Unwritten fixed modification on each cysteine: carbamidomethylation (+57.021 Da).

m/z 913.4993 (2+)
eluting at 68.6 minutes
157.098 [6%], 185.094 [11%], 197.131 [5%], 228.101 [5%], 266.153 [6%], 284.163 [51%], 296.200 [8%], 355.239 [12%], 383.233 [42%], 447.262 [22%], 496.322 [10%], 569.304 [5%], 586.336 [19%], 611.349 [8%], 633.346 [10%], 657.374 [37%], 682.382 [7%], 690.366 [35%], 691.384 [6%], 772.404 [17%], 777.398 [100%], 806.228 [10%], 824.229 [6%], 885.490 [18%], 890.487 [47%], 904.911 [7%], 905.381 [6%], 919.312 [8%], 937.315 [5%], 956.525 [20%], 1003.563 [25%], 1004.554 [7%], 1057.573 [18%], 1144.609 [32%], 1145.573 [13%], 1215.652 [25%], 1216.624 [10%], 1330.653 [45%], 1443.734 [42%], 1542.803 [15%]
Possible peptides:
1) SPVVIDASTAIDAPSNLR [firm, 99%]
Mods: none | Error: +14.2 ppm | Cleavages seen: 12 of 17
What each peak is:
- 157.098: a2
- 185.094: b2
- 197.131: PV internal
- 266.153: b3-H2O
- 284.163: b3
- 296.200: PVV internal
- 355.239: a4
- 383.233: b4
- 496.322: b5
- 569.304: y5-NH3
- 586.336: y5
- 611.349: b6
- 657.374: y6
- 682.382: b7
- 772.404: y7
- 885.490: y8
- 956.525: y9
- 1057.573: y10
- 1144.609: y11
- 1215.652: y12

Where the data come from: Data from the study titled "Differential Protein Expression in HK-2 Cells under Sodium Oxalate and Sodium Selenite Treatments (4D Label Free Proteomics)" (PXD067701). Biological source: Homo sapiens. Conditions of this sample: strain: HK-2; material: cells; treatment: sodium oxalate. Enzymatic digestion was performed using trypsin. The spectra come from Q Exactive, and fragmentation was by HCD.